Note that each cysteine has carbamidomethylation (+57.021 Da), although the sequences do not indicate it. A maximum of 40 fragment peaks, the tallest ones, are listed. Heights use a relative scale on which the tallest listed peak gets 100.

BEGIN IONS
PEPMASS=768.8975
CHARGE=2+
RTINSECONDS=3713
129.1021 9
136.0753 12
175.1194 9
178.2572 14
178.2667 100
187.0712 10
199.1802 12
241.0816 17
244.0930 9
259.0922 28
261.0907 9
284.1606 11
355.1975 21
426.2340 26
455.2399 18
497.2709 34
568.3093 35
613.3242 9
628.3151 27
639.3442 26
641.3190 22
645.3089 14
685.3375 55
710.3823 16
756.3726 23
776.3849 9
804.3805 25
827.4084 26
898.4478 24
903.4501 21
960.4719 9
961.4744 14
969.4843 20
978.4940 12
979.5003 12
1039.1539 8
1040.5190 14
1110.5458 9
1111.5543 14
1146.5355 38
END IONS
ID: [Acetyl]-AVAAAAAAAAAGPAGGGGGR (confident, 99%)
PTMs: acetylation on the N-terminus
Monoisotopic mass: 1535.7805 Da
Precursor mass error: -0.0 ppm
Cleavages seen: 11 of 19
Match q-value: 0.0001
From protein: Beta-1-syntrophin (SNTB1, A0A096N2M1)
Protein positions: 2-21
Peak labels:
175.1194 y1
284.1606 b3
355.1975 b4
426.2340 b5
497.2709 b6
568.3093 b7
628.3151 y8
639.3442 b8
685.3375 y9
710.3823 b9
756.3726 y10
827.4084 y11
898.4478 y12
969.4843 y13
1040.5190 y14
1111.5543 y15

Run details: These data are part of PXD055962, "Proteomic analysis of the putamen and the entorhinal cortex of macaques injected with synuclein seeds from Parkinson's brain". Sample conditions: organism: Papio (baboon). Digestion enzyme: trypsin. Acquisition details: instrument Orbitrap Fusion Lumos, fragmentation HCD.